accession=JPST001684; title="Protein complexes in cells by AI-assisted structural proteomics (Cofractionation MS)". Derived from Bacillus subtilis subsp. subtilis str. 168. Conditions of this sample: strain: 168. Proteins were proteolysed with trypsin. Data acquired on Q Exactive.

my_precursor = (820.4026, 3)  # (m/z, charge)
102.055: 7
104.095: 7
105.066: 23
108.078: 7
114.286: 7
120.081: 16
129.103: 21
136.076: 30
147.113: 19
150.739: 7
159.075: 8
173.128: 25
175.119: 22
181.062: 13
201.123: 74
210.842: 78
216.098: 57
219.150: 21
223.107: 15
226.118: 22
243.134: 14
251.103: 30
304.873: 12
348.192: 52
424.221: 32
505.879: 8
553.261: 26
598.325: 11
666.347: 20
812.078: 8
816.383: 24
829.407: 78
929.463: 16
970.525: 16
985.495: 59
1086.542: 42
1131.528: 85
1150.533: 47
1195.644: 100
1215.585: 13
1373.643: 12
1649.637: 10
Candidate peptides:
1) SQISREDISDLETGVYIEGGYK (99%)
PTMs: none | Formula: C106H167N27O40 | Error: -0.2 ppm | Matched intensity: 55% | Bonds covered: 12 of 21 | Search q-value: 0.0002 | Protein: Uncharacterized RNA pseudouridine synthase YtzG (ytzG, O32068) | Location: 139-160 | Organism: Bacillus subtilis | Residues whose order the peaks leave open: S1-Q2, I3-D7, S9-D10, G14-V15, G19-Y21
Matched peaks:
102.055: 7 = imm E
104.095: 7 = ?
105.066: 23 = ?
108.078: 7 = ?
114.286: 7 = ?
120.081: 16 = ?
129.103: 21 = y1-H2O
136.076: 30 = imm Y
147.113: 19 = y1
150.739: 7 = ?
159.075: 8 = int. TG
173.128: 25 = int. IS-CO
175.119: 22 = ?
181.062: 13 = ?
201.123: 74 = int. IS
210.842: 78 = ?
216.098: 57 = b2
219.150: 21 = ?
223.107: 15 = ?
226.118: 22 = ?
243.134: 14 = int. LE
251.103: 30 = ?
304.873: 12 = ?
348.192: 52 = ?
424.221: 32 = y4
505.879: 8 = ?
553.261: 26 = y5
598.325: 11 = ?
666.347: 20 = y6
812.078: 8 = ?
816.383: 24 = b7
829.407: 78 = y7
929.463: 16 = b8
970.525: 16 = ?
985.495: 59 = y9
1086.542: 42 = y10
1131.528: 85 = b10
1150.533: 47 = ?
1195.644: 100 = ?
1215.585: 13 = y11
1373.643: 12 = b12
1649.637: 10 = ?